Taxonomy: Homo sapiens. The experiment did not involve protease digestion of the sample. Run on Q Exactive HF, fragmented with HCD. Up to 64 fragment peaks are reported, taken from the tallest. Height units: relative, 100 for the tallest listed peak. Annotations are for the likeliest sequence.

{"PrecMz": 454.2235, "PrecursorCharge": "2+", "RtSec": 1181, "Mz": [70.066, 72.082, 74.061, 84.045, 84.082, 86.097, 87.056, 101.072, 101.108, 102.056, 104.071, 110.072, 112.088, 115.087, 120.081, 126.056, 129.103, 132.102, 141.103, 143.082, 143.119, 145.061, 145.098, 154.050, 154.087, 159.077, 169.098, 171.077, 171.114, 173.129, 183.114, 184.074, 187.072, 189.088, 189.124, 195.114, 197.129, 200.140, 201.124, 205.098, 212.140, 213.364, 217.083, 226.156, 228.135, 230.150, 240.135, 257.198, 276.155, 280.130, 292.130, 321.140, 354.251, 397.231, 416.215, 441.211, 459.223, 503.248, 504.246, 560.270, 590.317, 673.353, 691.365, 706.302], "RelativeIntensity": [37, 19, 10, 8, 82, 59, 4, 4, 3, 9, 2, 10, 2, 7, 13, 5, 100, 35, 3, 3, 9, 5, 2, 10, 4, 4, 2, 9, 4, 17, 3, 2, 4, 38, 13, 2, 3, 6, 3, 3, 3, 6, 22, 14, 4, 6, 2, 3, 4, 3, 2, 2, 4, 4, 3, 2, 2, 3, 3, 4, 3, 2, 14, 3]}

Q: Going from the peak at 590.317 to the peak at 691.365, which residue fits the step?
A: The gap is 101.048, which matches threonine (T), residue mass 101.048.

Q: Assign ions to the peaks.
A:
  132.102 y1
  189.124 y2
  276.155 y3
  590.317 y6
  691.365 y7
  217.083 b2
  503.248 b5
  171.114 y2-18
  673.353 y7-18
  189.088 a2
  416.215 ETKG internal
  74.061 T immonium
  84.045 E-18 immonium
  84.082 K-17 immonium
  86.097 L/I immonium
  101.108 K immonium
  102.056 E immonium

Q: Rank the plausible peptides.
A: SETKGESGL
Reliability: very high, 99%

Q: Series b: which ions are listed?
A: b2 and b5.

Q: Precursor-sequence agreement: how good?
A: The mass error is +3.3 ppm, as the calculated m/z is 454.2220.